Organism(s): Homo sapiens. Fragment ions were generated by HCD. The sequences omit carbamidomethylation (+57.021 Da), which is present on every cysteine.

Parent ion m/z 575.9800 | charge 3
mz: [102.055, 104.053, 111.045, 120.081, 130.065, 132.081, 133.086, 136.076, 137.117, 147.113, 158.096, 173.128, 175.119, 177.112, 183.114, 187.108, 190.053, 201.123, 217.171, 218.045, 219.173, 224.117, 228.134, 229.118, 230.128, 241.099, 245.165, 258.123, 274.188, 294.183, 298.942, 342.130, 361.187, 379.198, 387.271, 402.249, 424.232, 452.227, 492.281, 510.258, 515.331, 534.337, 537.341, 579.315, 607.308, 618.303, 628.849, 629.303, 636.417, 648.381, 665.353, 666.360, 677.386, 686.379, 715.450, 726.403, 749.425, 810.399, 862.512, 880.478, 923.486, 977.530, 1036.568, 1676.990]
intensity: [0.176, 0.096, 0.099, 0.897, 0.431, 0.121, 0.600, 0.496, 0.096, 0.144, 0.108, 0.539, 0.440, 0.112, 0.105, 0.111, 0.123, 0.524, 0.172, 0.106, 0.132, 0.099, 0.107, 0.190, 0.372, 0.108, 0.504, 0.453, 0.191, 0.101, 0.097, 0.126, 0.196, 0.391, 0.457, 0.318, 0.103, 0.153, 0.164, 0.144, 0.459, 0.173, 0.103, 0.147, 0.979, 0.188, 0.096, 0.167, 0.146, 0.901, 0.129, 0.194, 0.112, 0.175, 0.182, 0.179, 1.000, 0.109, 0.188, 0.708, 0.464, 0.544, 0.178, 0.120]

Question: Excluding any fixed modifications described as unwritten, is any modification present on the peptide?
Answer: No modifications to list.

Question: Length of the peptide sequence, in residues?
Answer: A total of 15 residues.

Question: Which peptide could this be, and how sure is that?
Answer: WAPPPSIDLTNFLVR - almost certain

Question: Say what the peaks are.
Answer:
- 120.081: Imm-F
- 175.119: y(1)
- 230.128: a(2)
- 258.123: b(2)
- 274.188: y(2)
- 379.198: internal PPPS
- 387.271: y(3)
- 424.232: a(4)
- 452.227: b(4)
- 492.281: internal PPPSI
- 534.337: y(4)
- 607.308: internal PPPSID
- 618.303: b(6)-18
- 628.849: y(11)-18^2+
- 648.381: y(5)
- 677.386: y(12)-18^2+
- 686.379: y(12)^2+
- 726.403: y(13)-17^2+
- 749.425: y(6)
- 862.512: y(7)
- 977.530: y(8)

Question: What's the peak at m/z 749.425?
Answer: Peak at m/z 749.425, assigned y(6): the last 6 residues (TNFLVR), charge 1+.

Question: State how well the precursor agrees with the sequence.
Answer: We calculate m/z 575.9823, so the error is -3.9 ppm.